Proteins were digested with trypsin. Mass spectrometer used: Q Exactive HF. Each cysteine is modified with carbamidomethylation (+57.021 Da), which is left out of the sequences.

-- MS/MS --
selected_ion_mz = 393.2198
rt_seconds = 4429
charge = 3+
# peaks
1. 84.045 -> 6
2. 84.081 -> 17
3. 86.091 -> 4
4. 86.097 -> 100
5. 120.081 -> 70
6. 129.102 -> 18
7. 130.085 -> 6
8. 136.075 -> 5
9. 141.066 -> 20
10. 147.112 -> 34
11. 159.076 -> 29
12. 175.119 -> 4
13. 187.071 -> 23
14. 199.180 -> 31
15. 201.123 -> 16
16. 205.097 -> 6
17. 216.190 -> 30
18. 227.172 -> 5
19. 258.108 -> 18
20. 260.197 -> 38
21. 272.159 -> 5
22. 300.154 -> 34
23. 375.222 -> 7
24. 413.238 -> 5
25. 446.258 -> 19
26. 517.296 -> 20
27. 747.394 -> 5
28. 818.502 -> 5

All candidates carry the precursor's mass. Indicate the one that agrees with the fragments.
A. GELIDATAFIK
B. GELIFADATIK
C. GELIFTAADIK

Option C.

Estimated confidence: 0.99
Peak identities:
m/z 84.05: immonium E-H2O
m/z 84.08: immonium K-NH3
m/z 86.10: immonium L/I
m/z 120.08: immonium F
m/z 129.10: y1-H2O
m/z 130.09: y1-NH3
m/z 147.11: y1
m/z 159.08: a2
m/z 187.07: b2
m/z 199.18: internal-LI-CO
m/z 227.17: internal-LI
m/z 258.11: internal-AAD
m/z 260.20: y2
m/z 272.16: a3
m/z 300.15: b3
m/z 375.22: y3
m/z 413.24: b4
m/z 446.26: y4
m/z 517.30: y5
m/z 747.39: y7-H2O